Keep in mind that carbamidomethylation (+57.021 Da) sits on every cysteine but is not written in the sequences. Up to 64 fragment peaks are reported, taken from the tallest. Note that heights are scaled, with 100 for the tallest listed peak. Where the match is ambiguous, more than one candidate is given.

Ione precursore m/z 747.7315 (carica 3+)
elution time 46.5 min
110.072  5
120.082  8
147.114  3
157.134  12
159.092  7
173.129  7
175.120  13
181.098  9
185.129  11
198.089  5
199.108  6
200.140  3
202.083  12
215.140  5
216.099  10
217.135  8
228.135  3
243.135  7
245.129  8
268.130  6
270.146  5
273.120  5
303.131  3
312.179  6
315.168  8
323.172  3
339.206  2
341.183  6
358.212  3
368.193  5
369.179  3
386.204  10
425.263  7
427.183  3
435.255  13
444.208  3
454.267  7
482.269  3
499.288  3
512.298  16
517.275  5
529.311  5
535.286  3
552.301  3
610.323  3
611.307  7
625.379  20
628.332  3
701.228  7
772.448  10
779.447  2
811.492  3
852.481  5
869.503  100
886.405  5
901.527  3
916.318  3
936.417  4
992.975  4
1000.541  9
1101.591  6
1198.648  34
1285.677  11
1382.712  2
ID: LASNLEISQSPTMPFLSLHR
Posterior probability: 0.99
Chemical formula: C99H161N27O30S; Precursor mass error: +4.6 ppm; Backbone bonds with an ion: 15 of 19; Protein match: TIR domain-containing adapter molecule 1 (TICAM1, Q8IUC6); Residues: 203-222
Ions assigned: y7 869.503 | y10 1198.648 | y5 625.379 | y4 512.298 | y1 175.120 | y7 2+ 435.255 | internal-SN 202.083 | a2 157.134 | y11 1285.677 | b2 185.129 | b4 386.204 | internal-SQ 216.099 | y6 772.448 | internal-PT-H2O 181.098 | y8 1000.541 | imm(F) 120.082 | internal-PF-CO 217.135 | internal-SNL 315.168 | internal-PF 245.129 | internal-LE 243.135 | y3 425.263 | b6-NH3 611.307 | y2 312.179 | y9 1101.591 | internal-PT 199.108 | y7-NH3 852.481 | b4-H2O 368.193 | internal-ASN 273.120 | imm(H) 110.072 | internal-SQ-H2O 198.089 | internal-LE-CO 215.140 | b6 628.332 | a4 358.212 | b6-H2O 610.323 | b4-NH3 369.179 | internal-SNLE 444.208 | internal-NL 228.135 | internal-SQS 303.131 | b5 499.288 | internal-NL-CO 200.140

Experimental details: In terms of species, the sample is from Homo sapiens. Fragmentation was done with HCD.